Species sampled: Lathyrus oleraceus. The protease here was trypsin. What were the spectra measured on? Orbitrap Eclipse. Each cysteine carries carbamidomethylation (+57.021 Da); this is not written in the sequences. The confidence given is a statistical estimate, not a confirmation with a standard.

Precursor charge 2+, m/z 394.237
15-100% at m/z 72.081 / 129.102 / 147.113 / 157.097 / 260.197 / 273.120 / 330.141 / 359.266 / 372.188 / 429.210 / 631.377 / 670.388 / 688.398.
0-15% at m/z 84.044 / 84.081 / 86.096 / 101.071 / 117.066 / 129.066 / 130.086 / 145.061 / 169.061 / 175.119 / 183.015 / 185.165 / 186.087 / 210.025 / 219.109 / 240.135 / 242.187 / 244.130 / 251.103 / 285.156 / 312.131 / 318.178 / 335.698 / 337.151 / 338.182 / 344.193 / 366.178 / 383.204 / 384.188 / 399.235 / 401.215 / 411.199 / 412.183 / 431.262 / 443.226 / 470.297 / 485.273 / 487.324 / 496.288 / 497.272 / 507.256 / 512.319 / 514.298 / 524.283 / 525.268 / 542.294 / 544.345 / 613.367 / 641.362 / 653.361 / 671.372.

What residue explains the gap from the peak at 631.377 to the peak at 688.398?
The spacing of 57.021 matches glycine (G), whose residue mass is 57.021.

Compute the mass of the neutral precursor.
786.459 Da = 2 × (m/z − 1.00728).

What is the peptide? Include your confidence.
1. VGSGQVIK | 99%

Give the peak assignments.
147.113  y1
260.197  y2
359.266  y3
487.324  y4
544.345  y5
631.377  y6
688.398  y7
157.097  b2
244.130  b3
429.210  b5
641.362  b7
130.086  y1-NH3
242.187  y2-H2O
470.297  y4-NH3
613.367  y6-H2O
670.388  y7-H2O
671.372  y7-NH3
335.698  y7-H2O++
411.199  b5-H2O
412.183  b5-NH3
129.102  a2
401.215  a5
117.066  internal GS-CO
145.061  internal GS
186.087  internal GQ
273.120  internal SGQ
285.156  internal GQV
330.141  internal GSGQ
372.188  internal SGQV
72.081  Imm-V
84.044  Imm-Q-NH3
84.081  Imm-K-NH3
86.096  Imm-L/I
101.071  Imm-Q